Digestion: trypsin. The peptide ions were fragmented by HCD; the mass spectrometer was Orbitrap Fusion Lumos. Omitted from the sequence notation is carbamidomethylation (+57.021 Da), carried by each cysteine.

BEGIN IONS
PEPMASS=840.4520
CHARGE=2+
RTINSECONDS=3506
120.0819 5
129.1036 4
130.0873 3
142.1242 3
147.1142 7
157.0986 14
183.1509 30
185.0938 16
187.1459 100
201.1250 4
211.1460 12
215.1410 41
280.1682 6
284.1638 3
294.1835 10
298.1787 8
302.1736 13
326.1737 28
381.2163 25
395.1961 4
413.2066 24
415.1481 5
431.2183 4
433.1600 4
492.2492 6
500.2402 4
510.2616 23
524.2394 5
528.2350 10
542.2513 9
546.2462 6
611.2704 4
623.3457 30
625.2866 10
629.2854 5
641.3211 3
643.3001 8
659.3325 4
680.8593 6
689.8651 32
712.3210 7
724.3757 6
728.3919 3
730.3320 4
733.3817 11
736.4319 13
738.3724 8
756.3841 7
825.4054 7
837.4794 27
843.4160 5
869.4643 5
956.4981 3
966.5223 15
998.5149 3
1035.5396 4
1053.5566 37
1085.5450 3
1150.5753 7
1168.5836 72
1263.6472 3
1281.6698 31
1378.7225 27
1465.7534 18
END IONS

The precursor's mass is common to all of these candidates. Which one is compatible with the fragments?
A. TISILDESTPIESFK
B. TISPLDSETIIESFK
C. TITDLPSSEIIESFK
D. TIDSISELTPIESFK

B, TISPLDSETIIESFK. How many b and y ions does each candidate match? 11 for A, 18 for B, 11 for C and 8 for D.

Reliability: almost certain
Peaks accounted for: {"a_2": 187.1459, "y_10": 1168.5836, "b_2": 215.1410, "y_9": 1053.5566, "y_12++": 689.8651, "y_11": 1281.6698, "int. PL-CO": 183.1509, "y_5": 623.3457, "int. PLD": 326.1737, "y_7": 837.4794, "y_12": 1378.7225, "y_3": 381.2163, "int. SPLD": 413.2066, "y_4": 510.2616, "y_13": 1465.7534, "int. SP": 185.0938, "y_8": 966.5223, "int. SP-CO": 157.0986, "y_6": 736.4319, "b_3": 302.1736, "int. PL": 211.1460, "y_13++": 733.3817, "y_2": 294.1835, "int. PLDSE": 542.2513, "int. ISP": 298.1787, "int. PLDSET": 643.3001, "y_10-H2O": 1150.5753, "y_1": 147.1142, "b_8-H2O": 825.4054, "int. ISP-H2O": 280.1682, "y_4-H2O": 492.2492, "y_12-H2O++": 680.8593, "y_13-H2O++": 724.3757, "Imm-F": 120.0819, "b_8": 843.4160, "y_1-H2O": 129.1036, "int. DSET": 433.1600, "y_9-H2O": 1035.5396, "int. IS": 201.1250, "int. SETI": 431.2183, "y_11-H2O": 1263.6472, "y_1-NH3": 130.0873, "b_3-H2O": 284.1638}